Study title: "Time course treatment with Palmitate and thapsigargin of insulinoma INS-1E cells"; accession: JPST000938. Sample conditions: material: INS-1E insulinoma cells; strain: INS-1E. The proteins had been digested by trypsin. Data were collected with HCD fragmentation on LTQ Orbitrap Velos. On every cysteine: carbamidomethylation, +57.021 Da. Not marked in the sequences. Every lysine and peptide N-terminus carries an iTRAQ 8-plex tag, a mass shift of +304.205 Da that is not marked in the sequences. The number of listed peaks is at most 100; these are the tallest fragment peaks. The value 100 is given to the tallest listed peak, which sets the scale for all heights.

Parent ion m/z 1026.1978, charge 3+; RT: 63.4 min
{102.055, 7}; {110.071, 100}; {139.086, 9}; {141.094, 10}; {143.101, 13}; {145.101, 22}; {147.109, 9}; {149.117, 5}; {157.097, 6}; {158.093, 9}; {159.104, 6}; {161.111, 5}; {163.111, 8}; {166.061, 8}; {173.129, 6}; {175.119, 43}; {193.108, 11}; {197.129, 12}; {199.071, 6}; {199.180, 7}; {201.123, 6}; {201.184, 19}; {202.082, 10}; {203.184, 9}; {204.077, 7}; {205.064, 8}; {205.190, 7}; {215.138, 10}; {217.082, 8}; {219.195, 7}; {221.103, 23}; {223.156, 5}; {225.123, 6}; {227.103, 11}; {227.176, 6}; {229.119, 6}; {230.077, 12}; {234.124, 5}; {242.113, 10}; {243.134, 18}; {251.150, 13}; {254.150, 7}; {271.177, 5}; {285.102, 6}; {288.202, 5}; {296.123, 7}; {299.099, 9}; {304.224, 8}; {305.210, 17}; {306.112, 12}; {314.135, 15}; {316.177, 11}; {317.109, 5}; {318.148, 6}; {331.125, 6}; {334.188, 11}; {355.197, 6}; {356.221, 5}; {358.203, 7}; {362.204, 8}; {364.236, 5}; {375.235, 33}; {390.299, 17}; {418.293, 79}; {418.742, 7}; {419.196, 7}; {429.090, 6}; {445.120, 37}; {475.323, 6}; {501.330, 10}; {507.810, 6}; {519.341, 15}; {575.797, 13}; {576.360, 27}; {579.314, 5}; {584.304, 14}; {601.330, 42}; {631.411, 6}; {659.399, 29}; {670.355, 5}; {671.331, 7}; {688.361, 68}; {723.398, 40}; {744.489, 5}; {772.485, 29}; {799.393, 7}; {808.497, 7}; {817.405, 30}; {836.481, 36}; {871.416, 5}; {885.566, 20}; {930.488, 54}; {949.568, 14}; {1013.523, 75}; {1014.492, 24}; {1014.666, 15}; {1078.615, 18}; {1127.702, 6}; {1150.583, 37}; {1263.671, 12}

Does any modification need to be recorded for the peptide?
Yes. To report: oxidation on M4 and oxidation on M16.

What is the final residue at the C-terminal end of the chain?
Arginine, written R.

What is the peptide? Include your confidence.
ITGM[+15.9949]LLEIDNSELLHM[+15.9949]LESPESLR [0.99]

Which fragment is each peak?
mz,ion
110.071,H immonium
418.293,b(1)
1013.523,y(9)-CH4SO
688.361,y(6)
930.488,y(8)
175.119,y(1)
601.330,y(5)
723.398,b(4)
1150.583,y(10)-CH4SO
836.481,b(5)
375.235,y(3)
817.405,y(7)
772.485,b(5)-CH4SO
659.399,b(4)-CH4SO
576.360,b(3)
885.566,b(6)-CH4SO
243.134,internal-LE
1078.615,b(7)
390.299,a(1)
305.210,intact tag
519.341,b(2)
314.135,internal-ESP
584.304,y(5)-NH3
949.568,b(6)
251.150,internal-LH
230.077,internal-DN
306.112,internal-TGM[+15.9949]
1263.671,y(11)-CH4SO
227.103,internal-PE
202.082,internal-NS
215.138,internal-LE-CO
501.330,b(2)-H2O
299.099,internal-DNS-H2O
158.093,y(1)-NH3
205.064,internal-GM[+15.9949]
217.082,internal-SE
419.196,internal-TGM[+15.9949]L
296.123,internal-ESP-H2O
671.331,y(6)-NH3
808.497,a(5)
358.203,y(3)-NH3
799.393,y(7)-H2O
102.055,E immonium
199.180,internal-LL-CO
173.129,internal-SL-CO
285.102,internal-HM[+15.9949]
225.123,internal-LE-H2O
1127.702,b(8)-CH4SO
227.176,internal-LL
318.148,internal-GM[+15.9949]L
331.125,internal-NSE
199.071,internal-SE-H2O
229.119,internal-ID
201.123,internal-SL
670.355,y(6)-H2O
288.202,y(2)
223.156,internal-LH-CO
364.236,internal-LLH
317.109,internal-DNS
271.177,y(2)-NH3
356.221,internal-LLE

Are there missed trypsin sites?
No missed cleavages.

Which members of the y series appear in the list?
y1, y2, y3, y5, y6, y7 and y8.